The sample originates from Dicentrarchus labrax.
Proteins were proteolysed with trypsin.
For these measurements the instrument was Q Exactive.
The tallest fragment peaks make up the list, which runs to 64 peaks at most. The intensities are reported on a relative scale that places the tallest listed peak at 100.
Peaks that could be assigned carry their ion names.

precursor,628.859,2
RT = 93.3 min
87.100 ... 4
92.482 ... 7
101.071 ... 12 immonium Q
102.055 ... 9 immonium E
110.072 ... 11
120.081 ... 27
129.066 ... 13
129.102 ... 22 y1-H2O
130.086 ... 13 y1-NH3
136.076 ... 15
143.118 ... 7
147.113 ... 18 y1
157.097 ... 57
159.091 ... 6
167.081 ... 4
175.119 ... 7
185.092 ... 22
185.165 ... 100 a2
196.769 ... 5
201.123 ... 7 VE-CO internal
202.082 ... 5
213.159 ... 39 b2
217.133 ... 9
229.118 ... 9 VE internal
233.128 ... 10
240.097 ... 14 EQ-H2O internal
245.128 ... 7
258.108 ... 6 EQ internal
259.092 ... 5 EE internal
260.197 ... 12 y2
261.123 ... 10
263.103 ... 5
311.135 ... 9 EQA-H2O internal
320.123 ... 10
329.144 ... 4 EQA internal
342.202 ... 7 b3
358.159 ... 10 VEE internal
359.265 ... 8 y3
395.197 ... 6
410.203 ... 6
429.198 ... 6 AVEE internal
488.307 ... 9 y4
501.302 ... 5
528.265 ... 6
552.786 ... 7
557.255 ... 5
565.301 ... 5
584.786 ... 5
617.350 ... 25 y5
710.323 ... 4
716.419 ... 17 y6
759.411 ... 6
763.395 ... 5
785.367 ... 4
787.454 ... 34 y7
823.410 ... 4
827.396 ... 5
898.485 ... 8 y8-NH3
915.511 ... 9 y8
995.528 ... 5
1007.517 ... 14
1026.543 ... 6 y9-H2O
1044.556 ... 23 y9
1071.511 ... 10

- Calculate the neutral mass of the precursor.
  Neutral mass: 1255.703 Da; formula: (m/z − 1.00728) × 2.

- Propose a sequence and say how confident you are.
  - LVEQAVEEVLK - 99%